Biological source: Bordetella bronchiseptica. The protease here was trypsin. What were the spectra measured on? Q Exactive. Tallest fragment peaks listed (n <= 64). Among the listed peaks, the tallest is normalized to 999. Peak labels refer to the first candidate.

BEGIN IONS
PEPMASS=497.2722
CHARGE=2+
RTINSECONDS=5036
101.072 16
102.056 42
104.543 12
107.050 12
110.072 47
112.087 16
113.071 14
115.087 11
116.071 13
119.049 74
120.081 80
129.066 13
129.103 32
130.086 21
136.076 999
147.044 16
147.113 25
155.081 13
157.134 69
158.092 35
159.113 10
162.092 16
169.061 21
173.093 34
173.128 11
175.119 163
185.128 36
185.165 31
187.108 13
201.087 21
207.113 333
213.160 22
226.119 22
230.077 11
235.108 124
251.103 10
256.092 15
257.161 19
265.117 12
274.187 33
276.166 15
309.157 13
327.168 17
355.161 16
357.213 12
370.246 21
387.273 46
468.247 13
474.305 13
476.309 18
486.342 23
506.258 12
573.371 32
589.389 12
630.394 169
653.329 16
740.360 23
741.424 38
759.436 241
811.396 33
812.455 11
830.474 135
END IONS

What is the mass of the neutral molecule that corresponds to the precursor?
Neutral mass = 2 × (m/z − 1.00728) = 992.530 Da.

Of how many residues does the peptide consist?
Residues: 9.

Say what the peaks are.
immonium Y (136.08), a2 (207.11), y7 (759.44), y6 (630.39), y1 (175.12), y8 (830.47), b2 (235.11), y3 (387.27), immonium E (102.06), y7-H2O (741.42), y1-NH3 (158.09), internal AE-CO (173.09), y2 (274.19), y5 (573.37), internal VL-CO (185.17), y4 (486.34), internal VL (213.16), internal AE (201.09), y3-NH3 (370.25), y2-NH3 (257.16), immonium R-NH3 (112.09), internal SV (187.11), internal GSVL (357.21), y8-H2O (812.46), internal SV-CO (159.11)

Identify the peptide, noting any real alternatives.
YAEGSVLVR
Confidence in the match: firm, 99%

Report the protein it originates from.
Ribonuclease PH (rph, Q7WI90), residues 32 to 40.